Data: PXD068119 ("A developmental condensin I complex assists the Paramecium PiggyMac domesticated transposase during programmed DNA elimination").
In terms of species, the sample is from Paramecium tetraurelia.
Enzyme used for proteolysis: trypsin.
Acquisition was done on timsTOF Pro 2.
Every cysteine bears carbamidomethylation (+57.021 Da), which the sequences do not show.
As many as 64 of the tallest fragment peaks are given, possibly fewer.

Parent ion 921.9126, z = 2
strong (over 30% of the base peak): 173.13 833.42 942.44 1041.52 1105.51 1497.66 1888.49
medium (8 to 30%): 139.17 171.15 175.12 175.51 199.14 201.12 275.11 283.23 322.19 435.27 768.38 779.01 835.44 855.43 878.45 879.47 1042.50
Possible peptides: {"VVM(ox)DNYYSSWM(ox)LFR": "95%"}
Elemental formula: C84H119N19O24S2
Calculated monoisotopic mass: 1841.8117 Da
Precursor error: -0.6 ppm
Species: Paramecium tetraurelia
Observed mass: 1841.811 Da
Order not shown by the fragments: D4-Y6, W10-M11
Fragment annotation: a2 (171.15); y1 (175.12); b2 (199.14); y2 (322.19); y3 (435.27); y5 (768.38); y6 (855.43); y7-CH4SO (878.45); y7 (942.44); y8 (1105.51); y11 (1497.66)